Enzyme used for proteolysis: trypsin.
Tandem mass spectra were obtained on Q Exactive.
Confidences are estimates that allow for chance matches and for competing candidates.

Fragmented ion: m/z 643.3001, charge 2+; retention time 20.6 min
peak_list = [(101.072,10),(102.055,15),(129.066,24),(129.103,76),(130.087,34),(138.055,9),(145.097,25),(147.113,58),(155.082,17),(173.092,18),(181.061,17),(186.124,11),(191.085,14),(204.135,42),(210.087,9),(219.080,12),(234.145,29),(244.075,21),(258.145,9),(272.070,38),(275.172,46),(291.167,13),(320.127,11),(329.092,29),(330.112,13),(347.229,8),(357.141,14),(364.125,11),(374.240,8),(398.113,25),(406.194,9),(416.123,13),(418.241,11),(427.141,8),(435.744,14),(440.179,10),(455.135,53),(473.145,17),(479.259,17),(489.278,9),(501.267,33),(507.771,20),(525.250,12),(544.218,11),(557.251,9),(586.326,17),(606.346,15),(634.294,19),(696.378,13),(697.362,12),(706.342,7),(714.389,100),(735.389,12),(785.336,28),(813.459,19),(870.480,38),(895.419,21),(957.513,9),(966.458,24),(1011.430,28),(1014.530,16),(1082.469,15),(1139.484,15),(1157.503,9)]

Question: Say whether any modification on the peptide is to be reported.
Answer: Yes, the peptide carries cyclisation to pyroglutamate on the N-terminus and carbamidomethylation on C2.

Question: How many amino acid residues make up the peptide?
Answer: 13 amino acid residues.

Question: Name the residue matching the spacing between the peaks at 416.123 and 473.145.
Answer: The gap equals 57.022 and corresponds to glycine (G), which has a residue mass of 57.021.

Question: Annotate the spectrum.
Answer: 147.113 is y1; 204.135 is y2; 275.172 is y3; 501.267 is y5; 714.389 is y7; 813.459 is y8; 870.480 is y9; 435.744 is y9++; 957.513 is y10; 479.259 is y10++; 1014.530 is y11; 507.771 is y11++; 272.070 is b2; 329.092 is b3; 416.123 is b4; 473.145 is b5; 785.336 is b8; 1011.430 is b10; 1082.469 is b11; 1139.484 is b12; 129.103 is y1-H2O; 130.087 is y1-NH3; 186.124 is y2-H2O; 258.145 is y3-NH3; 696.378 is y7-H2O; 697.362 is y7-NH3; 398.113 is b4-H2O; 455.135 is b5-H2O; 244.075 is a2; 634.294 is precursor-H2O++; 129.066 is int(AG); 101.072 is immonium Q; 102.055 is immonium E

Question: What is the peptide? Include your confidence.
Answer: (pyro)-QC(cam)GSGVGRPEAGK
Reliability: 0.99

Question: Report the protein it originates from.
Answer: Transgelin (TAGLN, A0A671TGS5), residues 44 to 56.

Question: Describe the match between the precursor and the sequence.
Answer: Theoretical m/z = 643.3013, thus error = -1.9 ppm.

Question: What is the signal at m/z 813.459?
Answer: m/z 813.459 is due to y8, that is, the last 8 residues (VGRPEAGK), charge 1+.

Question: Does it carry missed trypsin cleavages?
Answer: It has none.